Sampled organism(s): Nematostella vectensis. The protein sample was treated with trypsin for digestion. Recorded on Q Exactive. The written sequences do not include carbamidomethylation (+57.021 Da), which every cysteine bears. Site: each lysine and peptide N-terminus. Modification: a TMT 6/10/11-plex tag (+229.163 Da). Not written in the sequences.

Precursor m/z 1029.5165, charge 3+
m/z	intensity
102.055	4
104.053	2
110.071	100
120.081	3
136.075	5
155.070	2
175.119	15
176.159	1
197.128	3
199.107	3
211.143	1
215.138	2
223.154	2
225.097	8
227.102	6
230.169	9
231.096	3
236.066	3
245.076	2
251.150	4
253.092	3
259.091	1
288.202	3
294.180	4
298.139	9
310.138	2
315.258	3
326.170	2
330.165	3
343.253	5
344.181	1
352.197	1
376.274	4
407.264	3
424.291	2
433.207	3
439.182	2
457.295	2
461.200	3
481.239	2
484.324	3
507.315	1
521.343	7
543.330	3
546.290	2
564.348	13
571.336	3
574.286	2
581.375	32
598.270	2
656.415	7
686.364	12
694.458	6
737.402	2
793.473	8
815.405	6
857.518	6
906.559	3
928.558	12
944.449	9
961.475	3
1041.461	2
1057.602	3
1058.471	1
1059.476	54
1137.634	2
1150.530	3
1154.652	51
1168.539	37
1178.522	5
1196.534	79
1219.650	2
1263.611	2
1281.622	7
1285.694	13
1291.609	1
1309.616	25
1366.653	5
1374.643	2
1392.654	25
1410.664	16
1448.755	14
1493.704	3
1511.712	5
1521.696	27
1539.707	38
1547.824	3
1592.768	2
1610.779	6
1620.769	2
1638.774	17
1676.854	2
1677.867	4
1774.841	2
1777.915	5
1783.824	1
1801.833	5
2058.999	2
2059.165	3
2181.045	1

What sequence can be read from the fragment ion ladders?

The 3+ precursor ion, m/z 1029.5165, has neutral mass 3085.528 Da.

y ladder, starting at 19.018 for water plus a proton, read from the C-terminus:
y1 175.119: +156.101 = R
y2 288.202: +113.083 = L/I
y4 484.324: +196.122 = tentatively P + V, order unknown
y5 581.375: +97.051 = P
y6 694.458: +113.083 = L/I
y7 857.518: +163.060 = Y
y8 928.558: +71.040 = A
y9 1057.602: +129.044 = E
y10 1154.652: +97.050 = P
y11 1285.694: +131.042 = M
y12 1448.755: +163.061 = Y
y13 1547.824: +99.069 = V
y14 1676.854: +129.030 = E
y15 1777.915: +101.061 = T
Step from the final y ion to the whole peptide (MH+): 1308.62 = a gap of unknown composition

In the b series, reading runs from the N-terminus and begins at a proton (1.007):
b1 343.253: +342.246 = L/I with the terminal +229.16
b2 457.295: +114.042 = N
b3 571.336: +114.041 = N
b4 686.364: +115.028 = D
b5 815.405: +129.041 = E
b6 944.449: +129.044 = E
b7 1059.476: +115.027 = D
b8 1196.534: +137.058 = H
b9 1309.616: +113.082 = L/I
b10 1410.664: +101.048 = T
b11 1539.707: +129.043 = E
b12 1638.774: +99.067 = V
b13 1801.833: +163.059 = Y

These singly charged ions give only part of the sequence: LNNDEEDHLTEVYMPEAYLP[196.122]LR. Mass does not tell L from I, so L stands for either.

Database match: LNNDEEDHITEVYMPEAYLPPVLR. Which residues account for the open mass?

196.122 = PV (calculated 196.121)
The whole peptide comes to 3085.527 Da, against 3085.528 measured.

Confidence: 99%
Annotated peaks: 102.055: immonium E | 104.053: immonium M | 110.071: immonium H | 136.075: immonium Y | 175.119: y1 | 197.128: internal PV | 199.107: internal PE-CO | 211.143: internal LP | 215.138: internal IT | 223.154: internal HI-CO | 225.097: internal DH-CO | 227.102: internal PE | 230.169: intact tag | 231.096: internal TE | 245.076: internal DE | 251.150: internal HI | 253.092: internal DH | 259.091: internal EE | 288.202: y2 | 294.180: internal PPV | 298.139: internal PEA | 315.258: a1 | 326.170: internal ITE-H2O | 330.165: internal TEV | 343.253: b1 | 344.181: internal ITE | 352.197: internal HIT | 407.264: internal LPPV | 457.295: b2 | 461.200: internal PEAY | 481.239: internal HITE | 484.324: y4 | 564.348: y5-NH3 | 571.336: b3 | 574.286: internal PEAYL | 581.375: y5 | 686.364: b4 | 694.458: y6 | 815.405: b5 | 857.518: y7 | 928.558: y8 | 944.449: b6 | 1041.461: b7-H2O | 1057.602: y9 | 1059.476: b7 | 1137.634: y10-NH3 | 1154.652: y10 | 1168.539: a8 | 1178.522: b8-H2O | 1196.534: b8 | 1281.622: a9 | 1285.694: y11 | 1291.609: b9-H2O | 1309.616: b9 | 1392.654: b10-H2O | 1410.664: b10 | 1448.755: y12 | 1511.712: a11 | 1521.696: b11-H2O | 1539.707: b11 | 1547.824: y13 | 1610.779: a12 | 1620.769: b12-H2O | 1638.774: b12 | 1676.854: y14 | 1777.915: y15 | 1783.824: b13-H2O | 1801.833: b13